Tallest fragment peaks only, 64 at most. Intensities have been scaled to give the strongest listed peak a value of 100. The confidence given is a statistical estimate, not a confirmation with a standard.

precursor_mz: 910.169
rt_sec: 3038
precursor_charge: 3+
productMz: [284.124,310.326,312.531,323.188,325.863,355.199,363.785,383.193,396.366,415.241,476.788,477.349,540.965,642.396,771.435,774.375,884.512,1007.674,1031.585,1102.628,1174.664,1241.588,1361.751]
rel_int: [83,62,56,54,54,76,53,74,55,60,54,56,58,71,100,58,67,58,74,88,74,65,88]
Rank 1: FVGKLPETLPEGVSTAAFLEGTLPVR - 0.60
Labelled peaks: internal PEG 284.12, internal PEGV 383.19, b4-NH3 415.24, b6 642.40, b7 771.44, y8 884.51, y9 1031.59, y10 1102.63, y13 1361.75

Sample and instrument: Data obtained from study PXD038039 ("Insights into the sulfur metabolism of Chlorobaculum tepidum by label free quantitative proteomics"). The sample was prepared from Chlorobaculum tepidum TLS. The sample: material: extracellular sulfur globules; time: 40 hours post incubation. Protein digestion was performed with trypsin. Note that fragmentation was by HCD.